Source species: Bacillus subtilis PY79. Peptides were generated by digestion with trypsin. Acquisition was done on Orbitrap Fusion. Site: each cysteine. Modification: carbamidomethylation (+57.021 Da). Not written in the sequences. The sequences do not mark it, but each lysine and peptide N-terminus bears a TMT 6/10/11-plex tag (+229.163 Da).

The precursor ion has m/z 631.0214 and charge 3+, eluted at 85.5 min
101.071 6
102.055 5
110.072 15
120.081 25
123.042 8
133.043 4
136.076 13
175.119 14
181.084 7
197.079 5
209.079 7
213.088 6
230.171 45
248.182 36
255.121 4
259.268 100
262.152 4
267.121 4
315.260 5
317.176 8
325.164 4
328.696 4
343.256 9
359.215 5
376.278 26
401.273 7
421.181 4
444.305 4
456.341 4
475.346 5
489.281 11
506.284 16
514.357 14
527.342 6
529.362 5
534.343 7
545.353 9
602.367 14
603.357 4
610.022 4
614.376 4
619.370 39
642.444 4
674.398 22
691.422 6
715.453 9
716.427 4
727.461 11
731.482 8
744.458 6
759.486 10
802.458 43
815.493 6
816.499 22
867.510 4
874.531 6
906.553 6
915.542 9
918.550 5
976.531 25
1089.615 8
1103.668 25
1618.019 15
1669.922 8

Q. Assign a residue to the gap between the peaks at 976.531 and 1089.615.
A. Peak-to-peak difference 113.084; matches leucine or isoleucine (L/I), residue mass 113.084.

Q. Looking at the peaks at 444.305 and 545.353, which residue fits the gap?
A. Here the gap is 101.048, a match for threonine (T) with its residue mass of 101.048.

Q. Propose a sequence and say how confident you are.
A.
1. ITTEQICTLLQVSR - 99%

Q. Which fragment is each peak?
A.
- y1, 175.119
- y2, 262.152
- y4, 489.281
- y5, 602.367
- y6, 715.453
- y7, 816.499
- y8, 976.531
- y9, 1089.615
- b1, 343.256
- b2, 444.305
- b3, 545.353
- b4, 674.398
- b5, 802.458
- b6, 915.542
- b3-18, 527.342
- a1, 315.260
- Imm-Q, 101.071
- Imm-E, 102.055
- Imm-C(cam), 133.043
- intact tag, 230.171